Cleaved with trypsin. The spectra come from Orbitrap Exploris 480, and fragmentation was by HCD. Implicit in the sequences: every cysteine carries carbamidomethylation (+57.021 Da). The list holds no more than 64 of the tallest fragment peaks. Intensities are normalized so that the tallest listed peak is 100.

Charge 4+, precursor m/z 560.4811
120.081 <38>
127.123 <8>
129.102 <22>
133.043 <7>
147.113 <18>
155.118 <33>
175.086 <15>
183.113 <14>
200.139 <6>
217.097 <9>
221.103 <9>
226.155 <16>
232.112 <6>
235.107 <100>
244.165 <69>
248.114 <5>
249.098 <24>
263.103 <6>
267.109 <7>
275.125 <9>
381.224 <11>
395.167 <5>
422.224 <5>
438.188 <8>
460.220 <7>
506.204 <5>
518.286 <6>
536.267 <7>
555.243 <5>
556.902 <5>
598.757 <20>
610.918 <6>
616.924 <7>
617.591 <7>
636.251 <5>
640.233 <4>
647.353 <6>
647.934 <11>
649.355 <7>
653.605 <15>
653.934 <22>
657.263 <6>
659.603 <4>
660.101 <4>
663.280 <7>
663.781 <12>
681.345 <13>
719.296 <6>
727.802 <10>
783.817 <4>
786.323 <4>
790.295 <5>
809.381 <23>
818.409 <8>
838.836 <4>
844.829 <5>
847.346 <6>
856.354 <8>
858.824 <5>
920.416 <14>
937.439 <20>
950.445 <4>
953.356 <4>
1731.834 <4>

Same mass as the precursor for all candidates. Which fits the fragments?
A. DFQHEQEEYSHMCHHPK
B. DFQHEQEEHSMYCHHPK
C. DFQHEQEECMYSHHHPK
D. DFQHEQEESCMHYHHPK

DFQHEQEESCMHYHHPK, option D.

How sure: 99%
Peak assignments:
* 120.081 = imm. F
* 129.102 = y1-H2O
* 133.043 = imm. C(cam)
* 147.113 = y1
* 226.155 = y2-H2O
* 235.107 = a2
* 244.165 = y2
* 249.098 = internal HE-H2O
* 263.103 = b2
* 267.109 = internal HE
* 275.125 = internal HH
* 381.224 = y3
* 395.167 = internal QHE
* 438.188 = internal HYH
* 518.286 = y4
* 555.243 = y8^2
* 598.757 = y9^2
* 616.924 = y14^3
* 640.233 = b5-NH3
* 657.263 = b5
* 659.603 = y15^3
* 663.280 = y10^2
* 681.345 = y5
* 719.296 = y11-NH3^2
* 727.802 = y11^2
* 818.409 = y6
* 847.346 = y13-H2O^2
* 856.354 = y13^2